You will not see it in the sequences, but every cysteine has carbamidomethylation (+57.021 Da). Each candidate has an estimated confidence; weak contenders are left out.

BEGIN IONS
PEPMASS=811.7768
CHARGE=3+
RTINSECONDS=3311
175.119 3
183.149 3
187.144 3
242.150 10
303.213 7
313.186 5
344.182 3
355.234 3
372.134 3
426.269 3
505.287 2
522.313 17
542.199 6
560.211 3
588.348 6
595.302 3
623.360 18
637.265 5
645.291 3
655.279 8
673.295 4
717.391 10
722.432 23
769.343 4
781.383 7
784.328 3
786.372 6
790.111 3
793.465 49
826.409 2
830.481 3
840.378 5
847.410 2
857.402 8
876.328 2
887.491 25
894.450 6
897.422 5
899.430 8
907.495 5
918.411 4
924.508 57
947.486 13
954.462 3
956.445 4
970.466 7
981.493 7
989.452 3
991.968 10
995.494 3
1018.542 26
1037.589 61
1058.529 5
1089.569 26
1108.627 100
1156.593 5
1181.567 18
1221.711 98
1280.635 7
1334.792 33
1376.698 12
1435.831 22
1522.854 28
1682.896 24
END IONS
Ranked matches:
- GAIIANPNCSTIIALMAVTPLHR (0.99)
Molecular formula: C106H181N31O30S2
Theoretical neutral mass: 2432.3032 Da
Precursor error: +2.2 ppm
Bonds covered: 15 of 22
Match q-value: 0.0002
Neutral mass: 2432.309 Da
Fragment annotation: 175.119 is y1, 522.313 is y4, 623.360 is y5, 722.432 is y6, 793.465 is y7, 924.508 is y8, 1037.589 is y9, 1108.627 is y10, 1221.711 is y11, 1334.792 is y12, 1435.831 is y13, 1682.896 is y15, 242.150 is b3, 355.234 is b4, 426.269 is b5, 505.287 is y4-NH3, 372.134 is PNC internal, 560.211 is PNCST internal, 673.295 is PNCSTI internal

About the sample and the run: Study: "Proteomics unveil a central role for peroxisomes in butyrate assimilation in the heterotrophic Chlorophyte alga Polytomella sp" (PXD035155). This sample is of Polytomella sp. SAG 198.80 origin. Sample details: strain: SAG 198.80; material: cells; medium: HBP medium with butyrate (1 gC/L); time: exponential growth phase. The enzyme used for digestion was trypsin. The mass spectrometer was Q Exactive HF.